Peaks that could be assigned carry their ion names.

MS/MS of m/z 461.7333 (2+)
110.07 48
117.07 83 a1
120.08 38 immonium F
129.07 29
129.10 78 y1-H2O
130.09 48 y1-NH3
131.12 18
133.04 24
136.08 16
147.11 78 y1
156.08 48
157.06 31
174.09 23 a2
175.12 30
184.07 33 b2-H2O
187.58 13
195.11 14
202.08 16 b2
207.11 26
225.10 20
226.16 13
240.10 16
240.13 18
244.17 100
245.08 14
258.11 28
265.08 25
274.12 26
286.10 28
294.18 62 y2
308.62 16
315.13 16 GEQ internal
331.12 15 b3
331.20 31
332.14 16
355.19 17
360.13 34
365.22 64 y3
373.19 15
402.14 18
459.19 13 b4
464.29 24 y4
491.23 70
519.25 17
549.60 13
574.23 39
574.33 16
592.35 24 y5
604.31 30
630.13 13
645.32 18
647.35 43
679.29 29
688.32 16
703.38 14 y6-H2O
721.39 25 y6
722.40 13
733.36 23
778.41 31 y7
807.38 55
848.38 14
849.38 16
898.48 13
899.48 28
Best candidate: [+57.0215]-SGEQVAFK
Assignment confidence: fairly high, 90%
PTMs: carbamidomethylation on the N-terminus
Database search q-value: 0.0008

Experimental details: The protease used was trypsin. The instrument in this experiment was Q Exactive.